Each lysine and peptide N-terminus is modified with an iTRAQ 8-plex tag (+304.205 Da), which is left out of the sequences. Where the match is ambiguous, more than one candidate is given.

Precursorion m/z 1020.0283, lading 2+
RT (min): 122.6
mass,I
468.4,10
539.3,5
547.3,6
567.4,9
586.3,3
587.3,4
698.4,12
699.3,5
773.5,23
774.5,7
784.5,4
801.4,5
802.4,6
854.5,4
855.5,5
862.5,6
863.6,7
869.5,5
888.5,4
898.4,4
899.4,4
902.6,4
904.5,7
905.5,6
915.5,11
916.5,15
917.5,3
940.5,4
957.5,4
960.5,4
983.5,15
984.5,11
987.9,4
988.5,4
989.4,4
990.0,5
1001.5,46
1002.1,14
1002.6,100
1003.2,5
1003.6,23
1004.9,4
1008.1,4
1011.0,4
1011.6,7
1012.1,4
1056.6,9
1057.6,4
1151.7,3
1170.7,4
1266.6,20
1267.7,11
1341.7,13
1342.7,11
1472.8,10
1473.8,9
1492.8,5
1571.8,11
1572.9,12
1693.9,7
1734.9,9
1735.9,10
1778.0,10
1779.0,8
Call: YVMGNNPADLLAVDSR (very strong)
Modifications: only the fixed ones | Chemical formula: C81[13C]7H143N24[15N]O28S | Calculated monoisotopic mass: 2038.0460 Da | Error: -2.0 ppm | Explained intensity: 40% | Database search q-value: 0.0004 | Source protein: Desmoglein-1 (DSG1, Q02413) | Protein positions: 423-438 | Measured neutral mass: 2038.042 Da | Order taken from the database: G4-N5, P7-A8, A12-D14, S15-R16
What each peak is: b1 (468.4), a2 (539.3), y5 (547.3), b2 (567.4), b3 (698.4), b3 M+1 (699.3), y7 (773.5), y7 M+1 (774.5), b5 (869.5), y8 (888.5), b6 (983.5), b6 M+1 (984.5), precursor-H2O^2+ (1011.0), y10 (1056.6), y10 M+1 (1057.6), b8 (1151.7), y11 (1170.7), b9 (1266.6), y13 (1341.7), y13 M+1 (1342.7), y14 (1472.8), y14 M+1 (1473.8), b11 (1492.8), y15 (1571.8), y15 M+1 (1572.9), b14 (1778.0), b14 M+1 (1779.0)

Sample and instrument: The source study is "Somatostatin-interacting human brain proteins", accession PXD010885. The sample was taken from Homo sapiens. Proteins were cut into peptides with trypsin. These are CID spectra acquired on Orbitrap Fusion ETD. Fragment masses are of low resolution, good to about 0.5 m/z.